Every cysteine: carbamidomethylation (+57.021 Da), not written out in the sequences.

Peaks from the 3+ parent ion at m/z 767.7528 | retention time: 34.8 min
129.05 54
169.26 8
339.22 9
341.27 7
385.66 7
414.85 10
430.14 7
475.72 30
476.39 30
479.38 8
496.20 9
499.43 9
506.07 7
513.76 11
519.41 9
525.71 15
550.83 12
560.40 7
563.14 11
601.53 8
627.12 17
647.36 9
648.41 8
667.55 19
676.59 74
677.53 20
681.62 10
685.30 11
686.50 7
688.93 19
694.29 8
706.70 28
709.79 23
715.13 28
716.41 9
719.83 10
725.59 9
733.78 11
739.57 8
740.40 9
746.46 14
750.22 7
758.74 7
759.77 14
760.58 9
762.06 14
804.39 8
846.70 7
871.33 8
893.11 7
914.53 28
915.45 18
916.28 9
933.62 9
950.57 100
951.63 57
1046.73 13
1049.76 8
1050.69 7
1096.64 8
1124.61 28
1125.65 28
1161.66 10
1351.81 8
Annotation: y9²⁺ = 475.72, y5 = 560.40, b11²⁺ = 563.14, b12²⁺ = 627.12, b13-H2O²⁺ or b6-H2O = 667.55, b13²⁺ = 676.59, b6 = 685.30, y13²⁺ = 694.29, y15²⁺ = 758.74, precursor-H2O³⁺ = 762.06, b17²⁺ = 871.33, b9 = 914.53, b9 13C = 915.45, y9-NH3 = 933.62, y9 = 950.57, y9 13C = 951.63, y10 = 1049.76, b11 = 1124.61, b13 = 1351.81
Assignment: GQEVRDTGAPIKVPVGHNTLGR - 0.90
PTMs: none
Chemical formula: C98H165N33O31
Error: +0.7 ppm
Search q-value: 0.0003
Taxon: Methylorubrum extorquens
Measured neutral mass: 2300.237 Da

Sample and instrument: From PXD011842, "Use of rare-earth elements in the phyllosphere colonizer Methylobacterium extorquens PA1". The sample was sourced from Methylorubrum extorquens PA1. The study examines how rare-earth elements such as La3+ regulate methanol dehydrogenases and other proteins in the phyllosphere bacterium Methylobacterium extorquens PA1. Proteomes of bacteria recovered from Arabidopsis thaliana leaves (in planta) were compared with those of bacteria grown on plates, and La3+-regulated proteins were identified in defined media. Sample details: strain: PA1; material: bacterial cells. Digestion protease: trypsin. Fragmentation by HCD; spectra measured on Orbitrap Fusion. Fragment masses are of low resolution, good to about 0.5 m/z.